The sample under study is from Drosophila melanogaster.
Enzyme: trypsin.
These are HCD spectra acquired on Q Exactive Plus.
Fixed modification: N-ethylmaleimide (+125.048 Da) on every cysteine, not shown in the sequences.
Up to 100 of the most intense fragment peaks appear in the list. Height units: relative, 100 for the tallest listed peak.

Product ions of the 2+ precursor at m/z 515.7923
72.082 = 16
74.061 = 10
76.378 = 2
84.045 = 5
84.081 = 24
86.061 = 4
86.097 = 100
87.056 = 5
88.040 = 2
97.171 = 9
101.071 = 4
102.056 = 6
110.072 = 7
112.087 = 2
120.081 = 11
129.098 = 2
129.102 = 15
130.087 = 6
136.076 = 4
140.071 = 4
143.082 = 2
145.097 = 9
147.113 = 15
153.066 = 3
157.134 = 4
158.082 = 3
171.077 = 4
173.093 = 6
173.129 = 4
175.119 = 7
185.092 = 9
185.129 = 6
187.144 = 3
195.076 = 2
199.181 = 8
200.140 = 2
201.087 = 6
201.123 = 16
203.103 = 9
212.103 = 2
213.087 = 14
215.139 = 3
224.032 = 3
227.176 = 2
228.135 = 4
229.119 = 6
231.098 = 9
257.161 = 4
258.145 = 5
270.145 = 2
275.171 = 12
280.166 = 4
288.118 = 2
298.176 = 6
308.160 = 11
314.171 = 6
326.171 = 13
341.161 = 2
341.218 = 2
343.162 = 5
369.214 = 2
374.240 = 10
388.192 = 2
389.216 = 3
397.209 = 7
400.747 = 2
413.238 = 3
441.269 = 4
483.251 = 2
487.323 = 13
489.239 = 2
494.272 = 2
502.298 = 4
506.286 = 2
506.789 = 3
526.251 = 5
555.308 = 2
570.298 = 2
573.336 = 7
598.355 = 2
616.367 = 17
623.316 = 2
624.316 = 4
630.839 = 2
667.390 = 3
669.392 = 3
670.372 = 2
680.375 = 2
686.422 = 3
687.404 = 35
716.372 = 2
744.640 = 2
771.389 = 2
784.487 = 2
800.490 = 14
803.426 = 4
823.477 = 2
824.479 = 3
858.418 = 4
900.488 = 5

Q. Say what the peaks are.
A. y(1) (147.113), y(2) (275.171), y(3) (374.240), y(4) (487.323), y(5) (616.367), y(6) (687.404), y(7) (800.490), y(7)++ (400.747), b(2) (231.098), y(1)-H2O (129.102), y(1)-NH3 (130.087), y(2)-H2O (257.161), y(2)-NH3 (258.145), y(5)-H2O (598.355), y(6)-H2O (669.392), y(6)-NH3 (670.372), b(2)-H2O (213.087), b(3)-H2O (326.171), b(4)-H2O (397.209), b(5)-H2O (526.251), a(1) (102.056), a(2) (203.103), precursor-H2O++ (506.789), int IA-CO (157.134), int AE-CO (173.093), int IA (185.129), int TI-CO (187.144), int VQ-CO (200.140), int AE (201.087), int TI (215.139), int VQ (228.135), int IAE (314.171), int LVQ (341.218), int AELV (413.238), Imm-V (72.082), Imm-T (74.061), Imm-E-H2O (84.045), Imm-K-NH3 (84.081), Imm-L/I (86.097), Imm-Q (101.071)

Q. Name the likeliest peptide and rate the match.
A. ETIAELVQK (prob. 0.99)